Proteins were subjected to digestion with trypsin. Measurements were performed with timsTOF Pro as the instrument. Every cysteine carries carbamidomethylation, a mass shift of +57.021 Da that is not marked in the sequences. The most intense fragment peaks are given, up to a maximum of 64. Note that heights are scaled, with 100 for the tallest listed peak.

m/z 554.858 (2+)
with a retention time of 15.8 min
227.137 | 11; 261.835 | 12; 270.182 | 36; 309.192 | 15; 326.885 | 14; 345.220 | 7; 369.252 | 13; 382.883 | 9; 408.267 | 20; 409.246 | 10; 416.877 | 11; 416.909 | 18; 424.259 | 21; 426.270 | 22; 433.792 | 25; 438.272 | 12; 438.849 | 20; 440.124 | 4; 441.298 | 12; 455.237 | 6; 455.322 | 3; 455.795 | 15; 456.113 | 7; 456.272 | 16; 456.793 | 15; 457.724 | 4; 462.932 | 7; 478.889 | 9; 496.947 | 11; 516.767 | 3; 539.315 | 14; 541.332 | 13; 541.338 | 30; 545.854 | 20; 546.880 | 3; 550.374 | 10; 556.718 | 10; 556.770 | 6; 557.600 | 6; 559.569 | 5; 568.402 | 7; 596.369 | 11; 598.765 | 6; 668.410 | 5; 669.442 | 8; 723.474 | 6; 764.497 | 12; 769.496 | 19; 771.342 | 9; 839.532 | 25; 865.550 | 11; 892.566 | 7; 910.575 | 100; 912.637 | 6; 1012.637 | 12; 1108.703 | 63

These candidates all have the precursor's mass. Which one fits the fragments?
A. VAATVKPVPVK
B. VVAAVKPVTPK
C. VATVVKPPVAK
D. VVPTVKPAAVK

B
The b and y ion matches total 1 for A, 8 for B, 0 for C and 2 for D.

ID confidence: 99%
Assigned peaks: 227.137 is y2-NH3 | 270.182 is b3 | 426.270 is y4-H2O | 455.795 is y9++ | 541.332 is y5 | 545.854 is prec-H2O++ | 550.374 is b6-H2O | 669.442 is y6 | 764.497 is b8 | 839.532 is y8 | 865.550 is b9 | 892.566 is y9-H2O | 910.575 is y9 | 1108.703 is prec